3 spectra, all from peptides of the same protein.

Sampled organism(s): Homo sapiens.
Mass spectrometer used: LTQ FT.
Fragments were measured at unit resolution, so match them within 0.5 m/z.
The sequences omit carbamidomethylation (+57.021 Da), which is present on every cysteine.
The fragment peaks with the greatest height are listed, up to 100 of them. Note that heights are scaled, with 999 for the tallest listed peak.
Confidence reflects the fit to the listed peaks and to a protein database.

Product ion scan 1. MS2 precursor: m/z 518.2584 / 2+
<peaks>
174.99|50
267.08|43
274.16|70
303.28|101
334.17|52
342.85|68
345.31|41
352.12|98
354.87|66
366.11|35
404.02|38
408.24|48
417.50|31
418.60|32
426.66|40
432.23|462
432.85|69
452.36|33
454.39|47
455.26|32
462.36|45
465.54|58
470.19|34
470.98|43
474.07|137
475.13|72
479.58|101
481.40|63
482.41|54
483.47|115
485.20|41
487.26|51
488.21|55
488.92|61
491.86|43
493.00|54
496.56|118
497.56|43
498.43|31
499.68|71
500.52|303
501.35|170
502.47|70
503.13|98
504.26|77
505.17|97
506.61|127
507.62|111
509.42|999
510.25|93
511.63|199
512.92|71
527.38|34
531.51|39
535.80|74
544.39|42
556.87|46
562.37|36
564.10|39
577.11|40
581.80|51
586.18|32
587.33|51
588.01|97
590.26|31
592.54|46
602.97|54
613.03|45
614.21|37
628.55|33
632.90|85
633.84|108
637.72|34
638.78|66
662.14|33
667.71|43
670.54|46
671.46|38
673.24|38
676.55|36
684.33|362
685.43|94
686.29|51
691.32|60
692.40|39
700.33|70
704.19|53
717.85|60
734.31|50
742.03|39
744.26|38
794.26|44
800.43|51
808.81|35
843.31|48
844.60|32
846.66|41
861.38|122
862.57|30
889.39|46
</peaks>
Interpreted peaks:
274.16,y2 +VR
345.31,y3 +A
474.07,y4 +E
587.33,y5 +L
700.33,y6 +P(+15.99)
432.23,y7^2 +Y
562.37,b5
691.32,b6 +E
861.38,b8 +AV
673.24,b6-18
509.42,prec-18^2
862.57,b8 13C
Interpretation: GDYP(+15.99)LEAVR
Confidence in the match: confident
Next best: n/a

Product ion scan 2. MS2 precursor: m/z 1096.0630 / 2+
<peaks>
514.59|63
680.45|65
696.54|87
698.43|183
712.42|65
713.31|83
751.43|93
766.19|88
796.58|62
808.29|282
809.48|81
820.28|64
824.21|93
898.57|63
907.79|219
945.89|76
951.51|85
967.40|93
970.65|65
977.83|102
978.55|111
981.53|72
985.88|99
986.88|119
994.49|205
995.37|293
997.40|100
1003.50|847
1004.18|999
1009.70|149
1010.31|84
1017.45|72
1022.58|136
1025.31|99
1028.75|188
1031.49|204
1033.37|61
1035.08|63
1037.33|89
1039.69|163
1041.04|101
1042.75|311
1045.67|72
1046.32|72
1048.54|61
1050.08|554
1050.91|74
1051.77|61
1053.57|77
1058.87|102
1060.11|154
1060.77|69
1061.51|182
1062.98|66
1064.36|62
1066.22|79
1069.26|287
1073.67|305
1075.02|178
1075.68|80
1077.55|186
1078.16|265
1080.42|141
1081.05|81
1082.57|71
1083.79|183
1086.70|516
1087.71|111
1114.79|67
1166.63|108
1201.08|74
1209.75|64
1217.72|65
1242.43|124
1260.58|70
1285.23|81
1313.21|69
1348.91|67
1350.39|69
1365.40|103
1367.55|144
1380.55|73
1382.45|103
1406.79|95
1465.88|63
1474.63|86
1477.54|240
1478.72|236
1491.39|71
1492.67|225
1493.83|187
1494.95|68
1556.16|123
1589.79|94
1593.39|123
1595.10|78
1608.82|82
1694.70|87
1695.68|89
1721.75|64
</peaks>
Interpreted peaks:
751.43,y7
808.29,y8 +G
907.79,y9 +V
978.55,y10 +A
1608.82,y16
1004.18,y20^2
1039.69,y21^2 +A
698.43,b7
1086.70,prec-18^2
809.48,y8 13C
Interpretation: LAPITSDP(+15.99)TEATAVGAVEASFK
Confidence in the match: fairly confident
Next best: n/a

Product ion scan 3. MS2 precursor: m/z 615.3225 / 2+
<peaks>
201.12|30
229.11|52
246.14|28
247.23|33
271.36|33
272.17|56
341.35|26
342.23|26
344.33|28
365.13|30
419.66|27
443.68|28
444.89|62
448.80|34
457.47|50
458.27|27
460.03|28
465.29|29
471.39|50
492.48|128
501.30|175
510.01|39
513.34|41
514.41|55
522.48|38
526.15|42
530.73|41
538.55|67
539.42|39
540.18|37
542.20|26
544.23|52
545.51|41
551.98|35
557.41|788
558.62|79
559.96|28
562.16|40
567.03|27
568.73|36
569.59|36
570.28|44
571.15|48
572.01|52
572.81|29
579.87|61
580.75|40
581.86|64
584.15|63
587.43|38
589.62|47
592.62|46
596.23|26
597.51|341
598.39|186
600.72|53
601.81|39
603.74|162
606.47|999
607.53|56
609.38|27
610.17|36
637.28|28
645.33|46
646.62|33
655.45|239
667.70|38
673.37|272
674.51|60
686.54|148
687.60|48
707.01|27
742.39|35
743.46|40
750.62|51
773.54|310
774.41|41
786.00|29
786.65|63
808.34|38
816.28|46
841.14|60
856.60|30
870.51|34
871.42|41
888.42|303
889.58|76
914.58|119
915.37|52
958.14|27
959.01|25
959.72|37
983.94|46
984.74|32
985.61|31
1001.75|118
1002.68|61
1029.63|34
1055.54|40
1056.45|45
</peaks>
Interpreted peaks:
246.14,y2 +AR
686.54,y6
773.54,y7 +S
888.42,y8 +D
1001.75,y9 +I
501.30,y9^2
457.47,b4
870.51,y8-18
492.48,y9-18^2
606.47,prec-18^2
687.60,y6 13C
774.41,y7 13C
889.58,y8 13C
1002.68,y9 13C
Interpretation: LDIDSP(+15.99)P(+15.99)ITAR
Confidence in the match: confident
Next best: n/a

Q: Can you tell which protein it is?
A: Pyruvate kinase PKM (PKM, P14618).

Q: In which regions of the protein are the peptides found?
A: LDIDSPPITAR (33-43), GDYPLEAVR (368-376), LAPITSDPTEATAVGAVEASFK (401-422).

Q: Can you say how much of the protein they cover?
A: The peptides cover 42 of the 531 residues, i.e. 8%.